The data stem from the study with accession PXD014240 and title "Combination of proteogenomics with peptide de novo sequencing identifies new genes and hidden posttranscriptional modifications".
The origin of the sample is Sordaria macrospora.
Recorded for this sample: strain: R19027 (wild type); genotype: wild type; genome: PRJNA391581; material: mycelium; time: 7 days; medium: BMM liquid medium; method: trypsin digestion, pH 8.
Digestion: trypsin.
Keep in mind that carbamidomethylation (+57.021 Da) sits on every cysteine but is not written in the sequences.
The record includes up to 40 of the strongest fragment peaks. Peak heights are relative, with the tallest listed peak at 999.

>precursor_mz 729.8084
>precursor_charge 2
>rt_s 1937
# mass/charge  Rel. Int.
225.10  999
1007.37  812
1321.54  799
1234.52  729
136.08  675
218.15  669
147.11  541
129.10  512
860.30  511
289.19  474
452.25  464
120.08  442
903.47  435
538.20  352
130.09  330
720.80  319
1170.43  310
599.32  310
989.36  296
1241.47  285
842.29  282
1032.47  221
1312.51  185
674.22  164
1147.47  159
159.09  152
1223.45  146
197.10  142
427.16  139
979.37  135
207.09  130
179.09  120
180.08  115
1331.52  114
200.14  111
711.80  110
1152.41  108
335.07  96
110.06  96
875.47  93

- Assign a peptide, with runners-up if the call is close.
  HSSDCSWFYAAK [secure, 99%]

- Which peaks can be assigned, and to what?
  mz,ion
147.11,y1
218.15,y2
289.19,y3
452.25,y4
599.32,y5
1032.47,y8
1234.52,y10
1321.54,y11
225.10,b2
427.16,b4
674.22,b6
860.30,b7
1007.37,b8
1170.43,b9
1241.47,b10
1312.51,b11
129.10,y1-H2O
130.09,y1-NH3
200.14,y2-H2O
207.09,b2-H2O
842.29,b7-H2O
989.36,b8-H2O
1223.45,b10-H2O
197.10,a2
720.80,precursor-H2O++
120.08,imm. F
136.08,imm. Y
159.09,imm. W

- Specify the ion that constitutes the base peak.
  The ion b2 accounts for m/z 225.10: the first 2 residues (HS), charge 1+.